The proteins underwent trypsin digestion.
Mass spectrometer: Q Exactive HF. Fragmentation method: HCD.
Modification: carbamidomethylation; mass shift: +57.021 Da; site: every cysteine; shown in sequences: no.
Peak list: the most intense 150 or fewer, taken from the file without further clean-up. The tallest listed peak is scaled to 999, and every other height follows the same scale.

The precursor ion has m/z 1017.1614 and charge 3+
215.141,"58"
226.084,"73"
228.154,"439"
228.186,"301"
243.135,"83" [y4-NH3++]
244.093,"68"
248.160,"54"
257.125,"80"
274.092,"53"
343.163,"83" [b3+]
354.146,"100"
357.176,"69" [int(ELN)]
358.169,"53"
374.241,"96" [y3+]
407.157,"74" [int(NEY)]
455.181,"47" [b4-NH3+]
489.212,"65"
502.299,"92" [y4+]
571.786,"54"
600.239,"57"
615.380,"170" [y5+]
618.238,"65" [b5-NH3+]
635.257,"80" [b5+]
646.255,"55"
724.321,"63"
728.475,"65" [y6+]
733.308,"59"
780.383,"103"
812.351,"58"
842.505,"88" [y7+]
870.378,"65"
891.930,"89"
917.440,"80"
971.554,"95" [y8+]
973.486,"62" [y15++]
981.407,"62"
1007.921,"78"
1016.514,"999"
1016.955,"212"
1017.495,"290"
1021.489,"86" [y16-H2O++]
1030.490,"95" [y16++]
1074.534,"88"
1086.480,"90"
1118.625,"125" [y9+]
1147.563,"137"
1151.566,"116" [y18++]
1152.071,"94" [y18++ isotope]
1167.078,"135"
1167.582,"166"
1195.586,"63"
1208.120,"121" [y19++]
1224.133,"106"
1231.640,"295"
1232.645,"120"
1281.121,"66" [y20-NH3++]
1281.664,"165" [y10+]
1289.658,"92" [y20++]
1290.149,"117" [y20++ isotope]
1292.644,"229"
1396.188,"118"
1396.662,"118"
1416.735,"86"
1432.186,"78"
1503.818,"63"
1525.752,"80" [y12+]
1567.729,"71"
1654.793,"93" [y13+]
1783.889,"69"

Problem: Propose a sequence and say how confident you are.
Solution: {"LDNEYLELNYKEDEYFENIIQNLK": "secure, 99%"}

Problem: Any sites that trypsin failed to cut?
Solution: Yes, 1; the enzyme did not cut after K11.